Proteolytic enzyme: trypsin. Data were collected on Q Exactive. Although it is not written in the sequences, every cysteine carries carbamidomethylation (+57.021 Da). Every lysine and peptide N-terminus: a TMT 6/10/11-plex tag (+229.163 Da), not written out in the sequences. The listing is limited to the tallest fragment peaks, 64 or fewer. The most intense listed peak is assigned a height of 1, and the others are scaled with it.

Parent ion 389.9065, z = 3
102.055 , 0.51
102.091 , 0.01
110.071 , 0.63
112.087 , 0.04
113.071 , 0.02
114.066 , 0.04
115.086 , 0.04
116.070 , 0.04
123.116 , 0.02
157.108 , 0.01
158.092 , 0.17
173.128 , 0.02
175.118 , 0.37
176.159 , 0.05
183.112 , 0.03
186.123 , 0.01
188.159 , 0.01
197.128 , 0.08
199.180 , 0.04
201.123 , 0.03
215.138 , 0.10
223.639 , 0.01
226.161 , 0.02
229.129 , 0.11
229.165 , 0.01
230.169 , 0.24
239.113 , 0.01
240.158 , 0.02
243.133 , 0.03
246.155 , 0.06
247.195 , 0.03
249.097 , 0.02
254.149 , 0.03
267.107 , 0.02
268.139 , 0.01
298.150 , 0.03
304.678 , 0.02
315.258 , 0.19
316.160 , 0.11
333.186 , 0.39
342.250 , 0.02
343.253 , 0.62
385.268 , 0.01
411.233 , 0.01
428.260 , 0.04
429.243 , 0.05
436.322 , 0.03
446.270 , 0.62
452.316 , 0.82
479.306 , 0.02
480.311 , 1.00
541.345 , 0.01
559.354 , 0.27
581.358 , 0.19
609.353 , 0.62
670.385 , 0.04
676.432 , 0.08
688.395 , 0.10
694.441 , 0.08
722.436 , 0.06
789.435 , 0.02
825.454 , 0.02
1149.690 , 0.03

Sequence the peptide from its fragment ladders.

A precursor at m/z 389.9065 with charge 3+ means a neutral mass of 1166.698 Da.

y fragments, read from the C-terminus, starting with one water and one proton (19.018):
y1 175.118: +156.100 = R
y2 246.155: +71.037 = A
y3 333.186: +87.031 = S
y4 446.270: +113.084 = L/I
y5 559.354: +113.084 = L/I
y6 688.395: +129.041 = E
y7 825.454: +137.059 = H
Final y -> MH+: 342.25 = L/I with the terminal +229.16

b ladder (N-terminus first), start = proton (1.007):
b1 343.253: +342.246 = L/I with the terminal +229.16
b2 480.311: +137.058 = H
b3 609.353: +129.042 = E
b4 722.436: +113.083 = L/I

The peptide assignment is LHEILSAR, for which the calculated mass is 1166.697 Da. These steps cannot tell L from I.

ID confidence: 99%
Labelled peaks:
ion	m/z
b2	480.31
a2	452.32
immonium H	110.07
y4	446.27
b3	609.35
b1	343.25
immonium E	102.06
y3	333.19
y1	175.12
y5	559.35
whole tag	230.17
a3	581.36
a1	315.26
y1-NH3	158.09
y3-NH3	316.16
y2-NH3	229.13
internal-EI-CO	215.14
y6	688.40
a4	694.44
y2	246.16
b4	722.44
y4-NH3	429.24
y4-H2O	428.26
y6-H2O	670.39
immonium R-NH3	112.09
internal-LS	201.12
internal-LS-H2O	183.11
internal-EI	243.13
internal-HE-H2O	249.10
internal-LS-CO	173.13
internal-HE	267.11
y7	825.45
y1-H2O	157.11
y4(2+)	223.64
internal-HE-CO	239.11
y5-H2O	541.35